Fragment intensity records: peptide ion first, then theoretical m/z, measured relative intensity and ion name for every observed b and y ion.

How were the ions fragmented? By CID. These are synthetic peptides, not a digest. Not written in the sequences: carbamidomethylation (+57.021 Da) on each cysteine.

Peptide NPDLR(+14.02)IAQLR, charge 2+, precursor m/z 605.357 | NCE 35
-----
  385.753	1% "y6++"
  442.295	100% "y7++"
  487.299	3% "y4"
  499.809	22% "y8++"
  548.335	2% "y9++"
  600.383	3% "y5"
  922.510	2% "b8"
  1035.595	3% "b9"
-----

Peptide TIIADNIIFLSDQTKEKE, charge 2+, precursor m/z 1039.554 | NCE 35
-----
  328.223	3% "b3"
  399.260	3% "b4"
  405.198	6% "y3"
  514.287	9% "b5"
  533.293	9% "y4"
  539.275	4% "y9++"
  612.809	4% "y10++"
  628.330	11% "b6"
  634.341	11% "y5"
  669.351	3% "y11++"
  725.893	13% "y12++"
  741.414	43% "b7"
  762.399	25% "y6"
  782.914	26% "y13++"
  837.459	37% "b15++"
  840.428	12% "y14++"
  854.498	39% "b8"
  875.947	34% "y15++"
  877.426	31% "y7"
  901.980	14% "b16++"
  932.489	59% "y16++"
  964.458	81% "y8"
  966.028	50% "b17++"
  989.031	5% "y17++"
  1001.567	21% "b9"
  1077.542	60% "y9"
  1114.651	10% "b10"
  1201.683	6% "b11"
  1224.611	100% "y10"
  1316.710	7% "b12"
  1337.695	73% "y11"
  1444.768	2% "b13"
  1450.779	13% "y12"
  1545.816	4% "b14"
  1564.822	17% "y13"
  1673.911	3% "b15"
  1679.849	8% "y14"
  1750.886	10% "y15"
  1802.953	12% "b16"
  1863.970	3% "y16"
-----

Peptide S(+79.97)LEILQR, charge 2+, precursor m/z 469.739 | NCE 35
-----
  175.119	24% "y1"
  281.090	28% "b2"
  303.178	45% "y2"
  329.698	5% "y5++"
  386.240	1% "y6++"
  410.132	52% "b3"
  416.262	100% "y3"
  523.216	39% "b4"
  529.346	85% "y4"
  636.300	18% "b5"
  658.388	37% "y5"
  764.359	8% "b6"
-----